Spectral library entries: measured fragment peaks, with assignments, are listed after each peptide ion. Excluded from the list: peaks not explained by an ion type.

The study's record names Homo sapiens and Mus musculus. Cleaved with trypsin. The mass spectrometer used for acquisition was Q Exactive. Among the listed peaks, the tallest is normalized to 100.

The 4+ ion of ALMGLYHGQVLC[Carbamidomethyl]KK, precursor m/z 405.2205
	129.10,96 = y1-H2O
	130.09,20 = y1-NH3
	133.04,7 = C(cam) immonium
	136.08,28 = Y immonium
	147.11,38 = y1
	157.13,100 = a2
	185.13,24 = b2
	275.21,11 = y2
	435.24,20 = y3
	471.23,6 = internal GLYH
	485.27,41 = y8++
	548.32,13 = y4
	558.29,5 = y9-NH3++
	566.80,26 = y9++
	623.34,10 = y10++
	647.39,8 = y5
	651.85,69 = y11++
	717.37,5 = y12++
	832.47,35 = y7
	969.53,12 = y8
Match probability: 99%

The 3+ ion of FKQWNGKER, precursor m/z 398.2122
	84.04,11 = E-H2O immonium
	84.08,59 = K-NH3 immonium
	87.06,3 = N immonium
	101.07,8 = Q immonium
	101.11,5 = K immonium
	102.06,3 = E immonium
	112.09,3 = R-NH3 immonium
	120.08,100 = F immonium
	158.09,3 = y1-NH3
	159.09,7 = W immonium
	175.12,17 = y1
	186.12,3 = internal GK
	208.12,3 = y3-NH3++
	245.14,8 = y4++
	276.17,3 = b2
	287.15,3 = b4-NH3++
	293.65,3 = y5-NH3++
	302.16,4 = y5++
	304.16,12 = y2
	349.19,5 = y8+++
	392.54,4 = precursor-NH3+++
	395.21,3 = y6++
	404.23,4 = b3
	432.26,5 = y3
	450.23,18 = y7-H2O++
	450.72,39 = y7-NH3++
	459.24,6 = y7++
	472.26,3 = y4-NH3
	489.28,25 = y4
	514.76,2 = y8-NH3++
	523.28,14 = y8++
	586.29,6 = y5-NH3
	603.32,13 = y5
	772.38,4 = y6-NH3
	789.40,10 = y6
	917.45,5 = y7
Match probability: 99%